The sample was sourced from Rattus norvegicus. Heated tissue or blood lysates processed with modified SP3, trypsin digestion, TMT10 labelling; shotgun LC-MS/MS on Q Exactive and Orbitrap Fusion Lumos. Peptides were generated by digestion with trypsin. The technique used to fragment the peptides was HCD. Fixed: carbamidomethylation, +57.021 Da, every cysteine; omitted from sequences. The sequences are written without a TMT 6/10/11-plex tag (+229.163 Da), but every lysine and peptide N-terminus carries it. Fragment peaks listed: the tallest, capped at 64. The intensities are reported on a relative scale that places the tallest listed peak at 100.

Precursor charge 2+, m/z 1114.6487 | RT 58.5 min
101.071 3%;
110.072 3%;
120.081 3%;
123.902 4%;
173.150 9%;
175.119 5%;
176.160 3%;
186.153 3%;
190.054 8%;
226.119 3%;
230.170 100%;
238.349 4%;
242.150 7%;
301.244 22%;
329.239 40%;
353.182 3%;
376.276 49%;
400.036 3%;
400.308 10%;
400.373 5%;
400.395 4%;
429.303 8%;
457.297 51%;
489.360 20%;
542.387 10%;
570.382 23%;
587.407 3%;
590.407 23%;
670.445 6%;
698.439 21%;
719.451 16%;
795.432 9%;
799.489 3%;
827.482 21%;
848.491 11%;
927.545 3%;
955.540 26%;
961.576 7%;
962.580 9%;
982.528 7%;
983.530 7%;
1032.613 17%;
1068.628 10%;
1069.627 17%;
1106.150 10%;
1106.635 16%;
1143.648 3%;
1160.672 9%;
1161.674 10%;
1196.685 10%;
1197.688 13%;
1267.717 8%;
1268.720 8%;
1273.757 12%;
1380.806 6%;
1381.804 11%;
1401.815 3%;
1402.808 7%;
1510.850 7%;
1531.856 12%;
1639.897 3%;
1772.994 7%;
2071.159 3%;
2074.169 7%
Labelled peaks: 101.07 immonium Q; 230.17 intact tag; 242.15 int. QL; 301.24 a1; 329.24 b1; 376.28 y1; 429.30 a2; 457.30 b2; 489.36 y2; 542.39 a3; 570.38 b3; 590.41 y3; 670.45 a4; 698.44 b4; 719.45 y4; 799.49 a5; 827.48 b5; 848.49 y5; 927.55 a6; 955.54 b6; 961.58 y6; 962.58 y6 M+1; 1032.61 y7; 1068.63 b7; 1143.65 y8-NH3; 1160.67 y8; 1161.67 y8 M+1; 1196.69 b8; 1197.69 b8 M+1; 1267.72 b9; 1268.72 b9 M+1; 1273.76 y9; 1380.81 b10; 1401.82 y10
Best hit: VQLQEQLQALEETLK
Estimated probability: 0.99
Other candidates: none found
Calculated mass: 2227.2829 Da; Error: -0.0 ppm; Share of listed intensity explained: 75%; Bond coverage: 14 of 14; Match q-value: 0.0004; From protein: Nuclear mitotic apparatus protein 1 (Numa1, F1LW91); Position in protein: 692-706; Taxon: Rattus norvegicus; Observed mass: 2227.283 Da